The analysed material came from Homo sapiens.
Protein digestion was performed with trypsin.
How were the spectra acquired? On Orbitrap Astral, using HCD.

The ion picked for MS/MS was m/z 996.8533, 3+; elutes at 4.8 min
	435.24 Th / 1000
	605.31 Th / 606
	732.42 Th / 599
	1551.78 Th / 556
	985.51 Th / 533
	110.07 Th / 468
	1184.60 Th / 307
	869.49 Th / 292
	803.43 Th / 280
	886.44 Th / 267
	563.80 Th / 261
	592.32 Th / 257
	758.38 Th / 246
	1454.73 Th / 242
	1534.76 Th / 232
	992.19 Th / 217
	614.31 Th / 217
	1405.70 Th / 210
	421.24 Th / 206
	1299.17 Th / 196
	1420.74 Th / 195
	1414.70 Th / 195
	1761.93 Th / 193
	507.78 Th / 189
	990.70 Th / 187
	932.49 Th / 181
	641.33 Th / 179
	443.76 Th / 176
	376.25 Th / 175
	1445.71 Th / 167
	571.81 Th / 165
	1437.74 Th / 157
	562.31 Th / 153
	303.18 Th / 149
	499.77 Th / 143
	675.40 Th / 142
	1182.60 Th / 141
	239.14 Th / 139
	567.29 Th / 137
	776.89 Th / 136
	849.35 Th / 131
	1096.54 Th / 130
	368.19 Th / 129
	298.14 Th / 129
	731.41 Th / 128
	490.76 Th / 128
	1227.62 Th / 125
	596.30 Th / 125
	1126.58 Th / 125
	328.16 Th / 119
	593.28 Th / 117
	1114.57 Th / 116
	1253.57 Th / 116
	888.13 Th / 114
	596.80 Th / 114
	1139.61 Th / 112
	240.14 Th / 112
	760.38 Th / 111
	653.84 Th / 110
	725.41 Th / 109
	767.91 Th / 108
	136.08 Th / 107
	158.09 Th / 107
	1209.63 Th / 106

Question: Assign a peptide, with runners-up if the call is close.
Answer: [+304.2071]-AEGLGHEQTPLPAAQAQVQATGPEAGR
Conf.: 99%

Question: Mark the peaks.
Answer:
mz,ion
110.07,imm H
158.09,y1-NH3
240.14,int(PAA)
298.14,int(PEA)
303.18,y3
328.16,int(QAQ)
368.19,int(PAAQ)
376.25,b1
435.24,b6++
490.76,b7-H2O++
499.77,b7++
562.31,b3
563.80,b8++
567.29,int(PAAQAQ)
605.31,b9-H2O++
614.31,b9++
653.84,b10-H2O++
675.40,b4
732.42,b5
758.38,y8
767.91,b12++
803.43,b13++
869.49,b6
886.44,y9
985.51,y10
1096.54,y11-NH3
1126.58,b8
1184.60,y12
1209.63,b9-H2O
1227.62,b9
1420.74,b11-NH3
1454.73,y15
1534.76,y16-NH3
1551.78,y16
1761.93,y18

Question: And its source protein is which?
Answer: Microtubule-associated protein 6 (MAP6, Q96JE9), residues 251 to 277.

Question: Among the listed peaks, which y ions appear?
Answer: y3, y8, y9, y10, y12, y15, y16 and y18.

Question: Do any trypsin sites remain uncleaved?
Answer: Missed sites: 0.

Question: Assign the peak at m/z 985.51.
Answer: m/z 985.51 is due to y10, that is, the last 10 residues (VQATGPEAGR), charge 1+.